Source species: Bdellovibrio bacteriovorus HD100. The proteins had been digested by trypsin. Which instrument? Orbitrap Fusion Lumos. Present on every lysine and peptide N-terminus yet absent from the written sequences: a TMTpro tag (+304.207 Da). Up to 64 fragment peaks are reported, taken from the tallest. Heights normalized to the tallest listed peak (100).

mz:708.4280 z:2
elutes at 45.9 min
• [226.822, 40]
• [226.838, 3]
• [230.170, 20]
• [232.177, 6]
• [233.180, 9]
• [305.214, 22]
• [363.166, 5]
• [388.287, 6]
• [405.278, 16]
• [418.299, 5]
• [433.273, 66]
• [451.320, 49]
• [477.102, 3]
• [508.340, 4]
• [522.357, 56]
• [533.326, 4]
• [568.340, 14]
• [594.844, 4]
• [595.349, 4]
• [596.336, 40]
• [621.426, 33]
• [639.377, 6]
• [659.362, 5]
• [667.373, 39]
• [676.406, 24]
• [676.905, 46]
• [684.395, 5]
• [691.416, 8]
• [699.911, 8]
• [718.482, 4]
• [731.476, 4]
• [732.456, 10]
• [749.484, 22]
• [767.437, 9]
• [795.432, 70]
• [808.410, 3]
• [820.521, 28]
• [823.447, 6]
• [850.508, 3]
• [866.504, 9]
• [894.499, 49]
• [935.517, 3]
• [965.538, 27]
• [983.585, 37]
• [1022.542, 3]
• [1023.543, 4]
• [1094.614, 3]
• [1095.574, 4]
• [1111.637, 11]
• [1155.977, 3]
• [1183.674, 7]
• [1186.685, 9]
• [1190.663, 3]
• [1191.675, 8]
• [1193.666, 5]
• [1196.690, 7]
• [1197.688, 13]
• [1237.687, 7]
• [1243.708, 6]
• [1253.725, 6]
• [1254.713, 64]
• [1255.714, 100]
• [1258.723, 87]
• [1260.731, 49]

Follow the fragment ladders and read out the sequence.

Taking the precursor at m/z 708.4280 with its charge of 2+, we get a neutral mass of 1414.841 Da.

We read the y series from the C-terminus, starting from water plus a proton (19.018):
y1 451.320: +432.302 = K(+304.21)
y2 522.357: +71.037 = A
y3 621.426: +99.069 = V
y4 749.484: +128.058 = Q
y5 820.521: +71.037 = A
y6 983.585: +163.064 = Y
How far from the last y ion to MH+? 432.26 = Q with the terminal +304.21

From the N-terminus, the b series, with one proton (1.007) as its origin:
b1 433.273: +432.266 = Q with the terminal +304.21
b2 596.336: +163.063 = Y
b3 667.373: +71.037 = A
b4 795.432: +128.059 = Q
b5 894.499: +99.067 = V
b6 965.538: +71.039 = A
From the last b ion to the whole peptide (MH+ - H2O): 432.30 = K(+304.21)

The spectrum matches QYAQVAK, whose calculated mass is 1414.843 Da.

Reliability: 99%
Peak annotations: y1 +K (451.320); y2 +A (522.357); y3 +V (621.426); y4 +Q (749.484); y5 +A (820.521); y6 +Y (983.585); b1 +Q (433.273); b2 +Y (596.336); b3 +A (667.373); b4 +Q (795.432); b5 +V (894.499); b6 +A (965.538); y4-H2O (731.476); y4-NH3 (732.456); a1 (405.278); a2 (568.340); a3 (639.377); a4 (767.437); a5 (866.504); precursor-NH3²⁺ (699.911); internal YAQ (363.166); cleaved tag (305.214)